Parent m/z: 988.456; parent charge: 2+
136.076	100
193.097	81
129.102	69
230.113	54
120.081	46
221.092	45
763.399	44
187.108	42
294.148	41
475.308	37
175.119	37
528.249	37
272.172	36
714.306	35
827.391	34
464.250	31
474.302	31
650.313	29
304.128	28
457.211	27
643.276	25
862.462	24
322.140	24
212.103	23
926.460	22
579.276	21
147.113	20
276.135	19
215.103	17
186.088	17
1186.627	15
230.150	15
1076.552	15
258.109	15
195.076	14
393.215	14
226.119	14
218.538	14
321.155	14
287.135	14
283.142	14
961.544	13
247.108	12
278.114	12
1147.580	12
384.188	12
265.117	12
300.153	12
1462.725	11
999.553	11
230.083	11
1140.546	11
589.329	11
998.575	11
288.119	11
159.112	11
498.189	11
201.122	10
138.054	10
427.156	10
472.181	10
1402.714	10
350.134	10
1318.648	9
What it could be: {"GYTQGGSNADVVLADAYM[Oxidation]K": "99%"}
Monoisotopic mass: 1974.8993 Da; Intensity explained: 56%; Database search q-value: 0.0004
Assigned peaks:
129.102 → y1-H2O
136.076 → Y immonium
147.113 → y1
193.097 → a2
221.092 → b2
230.150 → y2-CH4SO
258.109 → int(ADA)
276.135 → y2-H2O
287.135 → int(TQG)
294.148 → y2
300.153 → int(LAD)
304.128 → b3-H2O
322.140 → b3
350.134 → int(DAY)
393.215 → y3-CH4SO
457.211 → y3
464.250 → y4-CH4SO
528.249 → y4
579.276 → y5-CH4SO
643.276 → y5
650.313 → y6-CH4SO
714.306 → y6
763.399 → y7-CH4SO
827.391 → y7
862.462 → y8-CH4SO
926.460 → y8
1140.546 → y10

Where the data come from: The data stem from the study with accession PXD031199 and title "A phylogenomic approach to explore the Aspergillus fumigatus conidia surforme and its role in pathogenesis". Trypsin shaving of 1e9 conidia for 5 min at 37 C, filtered, acidified, dried; nanoLC (C18, 90 min gradient) on Q Exactive HF, Top15 DDA, positive mode. Sample details: material: conidial surface peptides (trypsin shaving); medium: potato dextrose agar. The proteins underwent trypsin digestion. Data were collected on Q Exactive HF.